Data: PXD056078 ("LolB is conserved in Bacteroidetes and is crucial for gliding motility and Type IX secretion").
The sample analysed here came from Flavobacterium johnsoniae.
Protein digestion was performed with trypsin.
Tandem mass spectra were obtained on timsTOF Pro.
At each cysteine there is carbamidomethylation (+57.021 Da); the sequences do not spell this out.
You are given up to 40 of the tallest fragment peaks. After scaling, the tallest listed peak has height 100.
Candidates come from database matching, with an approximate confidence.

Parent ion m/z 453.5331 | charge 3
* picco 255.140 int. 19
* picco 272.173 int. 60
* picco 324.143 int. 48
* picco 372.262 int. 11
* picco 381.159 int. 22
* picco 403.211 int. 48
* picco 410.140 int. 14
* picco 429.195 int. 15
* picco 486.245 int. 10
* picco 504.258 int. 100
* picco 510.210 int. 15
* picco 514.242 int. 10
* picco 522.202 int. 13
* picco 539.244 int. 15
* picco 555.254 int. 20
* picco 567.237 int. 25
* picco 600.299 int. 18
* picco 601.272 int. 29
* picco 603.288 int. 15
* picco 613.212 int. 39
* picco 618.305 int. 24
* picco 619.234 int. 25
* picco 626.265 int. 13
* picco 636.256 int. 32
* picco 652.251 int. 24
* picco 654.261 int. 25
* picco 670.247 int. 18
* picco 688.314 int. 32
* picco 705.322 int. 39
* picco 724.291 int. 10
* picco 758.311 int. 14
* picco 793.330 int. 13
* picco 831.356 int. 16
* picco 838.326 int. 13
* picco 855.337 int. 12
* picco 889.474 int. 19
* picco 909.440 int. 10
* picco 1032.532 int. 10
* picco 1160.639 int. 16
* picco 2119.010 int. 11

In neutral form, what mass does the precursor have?
1357.577 Da, calculated as (m/z − 1.00728) × 3.

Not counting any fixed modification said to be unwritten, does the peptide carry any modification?
The answer is no.

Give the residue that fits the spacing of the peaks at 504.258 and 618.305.
The distance between the peaks is 114.047, which fits the residue mass of asparagine (N), 114.043.

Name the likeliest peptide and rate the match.
WHGEGSSNTMPR
Chance of being right: 0.98

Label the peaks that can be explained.
m/z 272.173: y2
m/z 403.211: y3
m/z 504.258: y4
m/z 618.305: y5
m/z 705.322: y6
m/z 324.143: b2
m/z 510.210: b4
m/z 567.237: b5
m/z 654.261: b6
m/z 855.337: b8
m/z 486.245: y4-H2O
m/z 600.299: y5-H2O
m/z 601.272: y5-NH3
m/z 688.314: y6-NH3
m/z 636.256: b6-H2O
m/z 838.326: b8-NH3
m/z 626.265: a6

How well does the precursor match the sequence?
That is an error of -4.3 ppm, since the calculated m/z is 453.5351.

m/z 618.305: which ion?
m/z 618.305 = y5; the last 5 residues (NTMPR), charge 1+.

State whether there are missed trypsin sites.
None were missed.